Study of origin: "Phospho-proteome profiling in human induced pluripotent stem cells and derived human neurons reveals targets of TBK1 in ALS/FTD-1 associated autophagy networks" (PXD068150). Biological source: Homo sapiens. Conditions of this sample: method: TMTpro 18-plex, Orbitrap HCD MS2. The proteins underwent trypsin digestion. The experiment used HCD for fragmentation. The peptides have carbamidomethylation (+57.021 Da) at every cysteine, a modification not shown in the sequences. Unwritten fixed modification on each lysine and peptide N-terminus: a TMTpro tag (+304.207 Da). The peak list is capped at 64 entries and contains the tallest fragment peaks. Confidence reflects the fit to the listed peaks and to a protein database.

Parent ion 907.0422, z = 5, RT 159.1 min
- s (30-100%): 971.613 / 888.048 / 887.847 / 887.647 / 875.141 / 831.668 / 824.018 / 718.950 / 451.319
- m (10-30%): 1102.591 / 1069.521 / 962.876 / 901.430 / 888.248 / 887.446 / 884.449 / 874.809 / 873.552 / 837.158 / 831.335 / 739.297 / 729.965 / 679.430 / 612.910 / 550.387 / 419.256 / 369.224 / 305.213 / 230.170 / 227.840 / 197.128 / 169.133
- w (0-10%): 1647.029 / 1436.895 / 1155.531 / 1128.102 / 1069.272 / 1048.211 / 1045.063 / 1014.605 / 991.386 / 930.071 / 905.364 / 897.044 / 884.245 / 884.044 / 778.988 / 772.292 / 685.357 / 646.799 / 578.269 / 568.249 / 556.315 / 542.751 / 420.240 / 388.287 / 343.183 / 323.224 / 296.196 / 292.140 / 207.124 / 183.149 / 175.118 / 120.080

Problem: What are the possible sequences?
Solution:
1. NHETDGGS(+79.97)AHGDDDDDGPHFEPVVPLPDKIEVK 0.95

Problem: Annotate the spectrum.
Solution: 451.319 -> y1 +K, 550.387 -> y2 +V, 679.430 -> y3 +E, 612.910 -> y5²⁺ +KI, 1436.895 -> y7 +PD, 718.950 -> y7²⁺, 1647.029 -> y9 +PL, 824.018 -> y9²⁺, 873.552 -> y10²⁺ +V, 971.613 -> y12²⁺ +PV, 837.158 -> y17³⁺, 419.256 -> b1 +N, 556.315 -> b2 +H, 685.357 -> b3 +E, 343.183 -> b3²⁺, 901.430 -> b5 +TD, 542.751 -> b8-H3PO4²⁺, 1155.531 -> b9-H3PO4, 578.269 -> b9-H3PO4²⁺, 646.799 -> b10-H3PO4²⁺, 905.364 -> b15-H3PO4²⁺, 962.876 -> b16-H3PO4²⁺, 991.386 -> b17-H3PO4²⁺, 887.446 -> precursor-H3PO4⁵⁺, 169.133 -> PV-CO internal, 197.128 -> PV internal, 292.140 -> GPH internal, 296.196 -> PVV internal, 120.080 -> immonium F, 305.213 -> intact tag

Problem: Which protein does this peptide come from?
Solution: E3 SUMO-protein ligase RanBP2 (RANBP2, P49792), residues 1153 to 1185.